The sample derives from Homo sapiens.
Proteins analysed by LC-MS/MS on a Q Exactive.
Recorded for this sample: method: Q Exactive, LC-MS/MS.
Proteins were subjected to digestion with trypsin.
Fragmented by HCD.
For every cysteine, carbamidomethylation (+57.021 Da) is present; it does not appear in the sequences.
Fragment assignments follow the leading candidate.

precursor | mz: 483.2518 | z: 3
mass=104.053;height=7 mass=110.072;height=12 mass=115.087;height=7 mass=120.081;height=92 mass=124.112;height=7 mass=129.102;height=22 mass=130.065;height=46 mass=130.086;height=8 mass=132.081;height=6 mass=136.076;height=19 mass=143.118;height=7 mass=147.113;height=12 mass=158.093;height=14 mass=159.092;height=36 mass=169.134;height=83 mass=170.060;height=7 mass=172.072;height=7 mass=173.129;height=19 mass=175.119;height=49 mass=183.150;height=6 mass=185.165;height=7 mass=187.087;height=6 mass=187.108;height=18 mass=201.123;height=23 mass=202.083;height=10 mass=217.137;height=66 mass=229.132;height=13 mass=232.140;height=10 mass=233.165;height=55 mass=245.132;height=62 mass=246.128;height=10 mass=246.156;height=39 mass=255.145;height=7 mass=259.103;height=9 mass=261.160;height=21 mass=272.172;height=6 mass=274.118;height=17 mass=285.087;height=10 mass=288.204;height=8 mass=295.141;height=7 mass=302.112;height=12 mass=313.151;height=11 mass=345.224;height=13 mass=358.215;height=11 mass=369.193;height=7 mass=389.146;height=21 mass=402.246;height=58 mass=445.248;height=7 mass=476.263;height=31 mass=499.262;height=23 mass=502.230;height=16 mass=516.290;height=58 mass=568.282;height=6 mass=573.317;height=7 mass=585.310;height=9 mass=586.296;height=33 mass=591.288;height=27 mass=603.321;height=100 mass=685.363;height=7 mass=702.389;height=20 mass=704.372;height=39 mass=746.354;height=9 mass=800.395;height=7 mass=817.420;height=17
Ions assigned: {"y1": 175.119, "y2": 246.156, "y3": 345.224, "y4": 402.246, "y5": 516.290, "y6": 603.321, "y7": 702.389, "y8": 817.420, "b2": 245.132, "b3": 358.215, "b4": 445.248, "b6": 746.354, "y1-NH3": 158.093, "y2-NH3": 229.132, "y5-NH3": 499.262, "y6-H2O": 585.310, "y6-NH3": 586.296, "y7-NH3": 685.363, "y8-NH3": 800.395, "a2": 217.137, "internal NG": 172.072, "internal LS-CO": 173.129, "internal VS": 187.108, "internal LS": 201.123, "internal SN": 202.083, "internal SNG": 259.103, "internal SW": 274.118, "internal WD": 302.112, "internal SWD": 389.146, "internal LSWD": 502.230, "M immonium": 104.053, "W immonium": 159.092}
Call: LMLSWDVSNGVAR
Confidence in the match: 0.99
Elemental formula: C63H102N18O19S
Calculated mass: 1446.7289 Da
Precursor error: +3.2 ppm
Matched intensity: 57%
Protein: Urocanate hydratase (UROC1, Q96N76)
Position in protein: 621-633
Stretches of unproven order: L1-M2